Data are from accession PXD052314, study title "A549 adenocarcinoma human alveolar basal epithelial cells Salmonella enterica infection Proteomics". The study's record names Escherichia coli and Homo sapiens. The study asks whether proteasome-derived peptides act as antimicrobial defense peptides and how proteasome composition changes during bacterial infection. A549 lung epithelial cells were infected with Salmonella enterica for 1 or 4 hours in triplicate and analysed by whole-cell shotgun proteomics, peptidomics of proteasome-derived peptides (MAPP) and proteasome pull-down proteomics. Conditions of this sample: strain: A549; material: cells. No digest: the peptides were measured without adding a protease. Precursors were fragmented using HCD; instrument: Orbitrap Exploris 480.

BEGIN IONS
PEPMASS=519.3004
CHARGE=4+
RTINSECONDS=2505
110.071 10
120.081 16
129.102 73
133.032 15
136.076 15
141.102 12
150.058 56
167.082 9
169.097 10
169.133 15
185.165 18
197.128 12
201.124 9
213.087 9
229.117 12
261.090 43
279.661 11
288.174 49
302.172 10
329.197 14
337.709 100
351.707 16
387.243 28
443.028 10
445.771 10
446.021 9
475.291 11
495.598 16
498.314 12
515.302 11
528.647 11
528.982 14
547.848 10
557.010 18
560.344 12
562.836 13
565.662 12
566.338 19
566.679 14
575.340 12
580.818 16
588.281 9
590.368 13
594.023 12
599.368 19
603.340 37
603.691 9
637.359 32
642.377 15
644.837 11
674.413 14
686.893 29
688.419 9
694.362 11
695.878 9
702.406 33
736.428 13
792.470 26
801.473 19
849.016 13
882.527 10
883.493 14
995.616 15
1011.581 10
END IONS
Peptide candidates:
  RKNGFVVLKGRPCKIVEM	strong
Chemical formula: C92H160N28O22S2; Theoretical neutral mass: 2073.1703 Da; Share of listed intensity explained: 39%; Order not fixed by the main ion series: R1-F5, K9-K14
Assignments:
150.058: y1
261.090: y2-H2O
603.340: b5
702.406: b6
637.359: y11(2+)
686.893: y12(2+)
792.470: b14(2+)
599.368: b16(3+)
801.473: b7
566.338: b15(3+)
580.818: y10(2+)
351.707: b6(2+)
120.081: imm. F
642.377: b17(3+)
528.982: b14(3+) M+1
674.413: a6
736.428: y13(2+)
849.016: b15(2+)
575.340: a5
528.647: b14(3+)
302.172: b5(2+)